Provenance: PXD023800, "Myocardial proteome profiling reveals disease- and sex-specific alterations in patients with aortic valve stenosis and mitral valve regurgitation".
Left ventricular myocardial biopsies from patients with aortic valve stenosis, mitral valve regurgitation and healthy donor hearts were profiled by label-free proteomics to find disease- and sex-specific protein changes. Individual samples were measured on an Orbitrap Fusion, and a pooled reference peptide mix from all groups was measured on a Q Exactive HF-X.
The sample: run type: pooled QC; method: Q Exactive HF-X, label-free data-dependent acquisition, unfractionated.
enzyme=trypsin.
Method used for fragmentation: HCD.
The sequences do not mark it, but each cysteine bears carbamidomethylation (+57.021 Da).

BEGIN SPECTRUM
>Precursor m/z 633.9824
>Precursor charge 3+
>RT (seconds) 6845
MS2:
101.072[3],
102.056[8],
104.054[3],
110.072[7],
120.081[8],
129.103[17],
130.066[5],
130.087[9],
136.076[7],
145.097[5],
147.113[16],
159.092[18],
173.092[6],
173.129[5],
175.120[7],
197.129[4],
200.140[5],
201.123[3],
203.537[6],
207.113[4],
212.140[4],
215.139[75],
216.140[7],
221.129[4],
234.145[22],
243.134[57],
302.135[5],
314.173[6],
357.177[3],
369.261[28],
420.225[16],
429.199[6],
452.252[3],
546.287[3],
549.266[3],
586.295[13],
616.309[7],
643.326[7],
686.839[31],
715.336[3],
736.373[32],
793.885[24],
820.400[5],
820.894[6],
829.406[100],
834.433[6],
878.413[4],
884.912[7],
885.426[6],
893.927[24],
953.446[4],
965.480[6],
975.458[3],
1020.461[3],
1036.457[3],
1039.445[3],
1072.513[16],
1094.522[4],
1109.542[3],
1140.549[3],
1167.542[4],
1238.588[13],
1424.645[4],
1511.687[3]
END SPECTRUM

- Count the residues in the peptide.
  Length: 17 residues.

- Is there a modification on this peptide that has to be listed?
  No.

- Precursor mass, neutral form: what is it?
  Taking the proton mass 1.00728 off the m/z and then multiplying by 3 gives 1898.925 Da.

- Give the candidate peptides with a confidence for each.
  {"LEADVSGRPPPTMEWSK": "99%"}

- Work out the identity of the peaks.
  829.406,y15++
215.139,a2
243.134,b2
736.373,y13++
686.839,y12++
793.885,y14++
893.927,y16++
234.145,y2
159.092,immonium W
129.103,y1-H2O
1072.513,y9
147.113,y1
420.225,y3
130.087,y1-NH3
102.056,immonium E
643.326,y11++
429.199,b4
314.173,b3
820.894,y15-NH3++
820.400,y15-H2O++
302.135,internal DVS
878.413,y7
549.266,y4
975.458,y8
104.054,immonium M

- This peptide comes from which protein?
  Titin (TTN, Q8WZ42), residues 22408 to 22424.

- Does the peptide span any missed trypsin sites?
  Count: 0.